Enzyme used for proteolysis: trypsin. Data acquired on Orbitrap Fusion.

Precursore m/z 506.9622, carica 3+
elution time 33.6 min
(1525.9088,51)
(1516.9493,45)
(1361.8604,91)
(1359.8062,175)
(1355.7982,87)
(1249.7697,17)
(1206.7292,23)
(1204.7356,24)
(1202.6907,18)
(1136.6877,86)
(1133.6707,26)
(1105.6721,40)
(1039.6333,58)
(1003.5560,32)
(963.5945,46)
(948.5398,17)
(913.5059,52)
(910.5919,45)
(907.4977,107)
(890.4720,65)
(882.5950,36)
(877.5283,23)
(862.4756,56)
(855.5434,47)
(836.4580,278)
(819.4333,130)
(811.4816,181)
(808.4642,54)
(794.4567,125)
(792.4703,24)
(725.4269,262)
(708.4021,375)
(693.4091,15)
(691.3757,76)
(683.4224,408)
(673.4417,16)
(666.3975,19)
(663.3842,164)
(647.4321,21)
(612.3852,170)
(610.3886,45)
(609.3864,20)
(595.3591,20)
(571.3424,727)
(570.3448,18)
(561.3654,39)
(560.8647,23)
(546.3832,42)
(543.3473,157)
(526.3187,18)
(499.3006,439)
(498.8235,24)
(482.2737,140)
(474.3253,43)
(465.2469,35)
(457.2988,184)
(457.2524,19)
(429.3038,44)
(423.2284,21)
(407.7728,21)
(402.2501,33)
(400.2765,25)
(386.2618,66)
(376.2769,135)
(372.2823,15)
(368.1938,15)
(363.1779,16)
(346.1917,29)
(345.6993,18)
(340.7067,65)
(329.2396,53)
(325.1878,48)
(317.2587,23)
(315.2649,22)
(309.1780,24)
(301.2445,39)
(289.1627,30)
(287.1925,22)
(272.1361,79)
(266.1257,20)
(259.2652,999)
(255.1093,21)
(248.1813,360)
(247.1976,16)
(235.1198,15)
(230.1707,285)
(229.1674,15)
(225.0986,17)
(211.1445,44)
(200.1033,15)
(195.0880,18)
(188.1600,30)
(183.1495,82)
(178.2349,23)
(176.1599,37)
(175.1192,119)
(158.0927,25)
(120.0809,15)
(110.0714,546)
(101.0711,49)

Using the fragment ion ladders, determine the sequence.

The neutral mass is 1517.865 Da for the 3+ precursor at m/z 506.9622.

y ladder, starting at 19.018 for water plus a proton, read from the C-terminus:
y1 175.1192: +156.1014 = R
y2 289.1627: +114.0435 = N
y3 402.2501: +113.0874 = L/I
y4 499.3006: +97.0505 = P
y5 612.3852: +113.0846 = L/I
y6 683.4224: +71.0372 = A
y7 811.4816: +128.0592 = Q
y8 948.5398: +137.0582 = H
From the end of the y ladder to the whole peptide (MH+): 570.33 = a gap, left open

From a start of one proton (1.007), the b ions read from the N-terminal end:
b1 329.2396: +328.2323 = V with the terminal +229.16
b2 386.2618: +57.0222 = G
b3 457.2988: +71.0370 = A
b4 571.3424: +114.0436 = N
b5 708.4021: +137.0597 = H
b6 836.4580: +128.0559 = Q
b7 907.4977: +71.0397 = A

Matched to [TMT6plex]-VGANHQALPINR, 1517.863 Da calc. The mass differences alone cannot distinguish L from I.

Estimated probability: 0.99
Peak annotations:
m/z 175.1192: y1
m/z 289.1627: y2
m/z 402.2501: y3
m/z 499.3006: y4
m/z 612.3852: y5
m/z 683.4224: y6
m/z 811.4816: y7
m/z 948.5398: y8
m/z 329.2396: b1
m/z 386.2618: b2
m/z 457.2988: b3
m/z 571.3424: b4
m/z 708.4021: b5
m/z 836.4580: b6
m/z 907.4977: b7
m/z 158.0927: y1-NH3
m/z 272.1361: y2-NH3
m/z 482.2737: y4-NH3
m/z 595.3591: y5-NH3
m/z 666.3975: y6-NH3
m/z 794.4567: y7-NH3
m/z 691.3757: b5-NH3
m/z 345.6993: b5-H2O++
m/z 346.1917: b5-NH3++
m/z 819.4333: b6-NH3
m/z 890.4720: b7-NH3
m/z 1003.5560: b8-NH3
m/z 301.2445: a1
m/z 429.3038: a3
m/z 543.3473: a4
m/z 808.4642: a6
m/z 183.1495: LP-CO internal
m/z 200.1033: QA internal
m/z 211.1445: LP internal
m/z 266.1257: HQ internal
m/z 325.1878: PIN internal
m/z 101.0711: imm. Q
m/z 110.0714: imm. H
m/z 230.1707: whole tag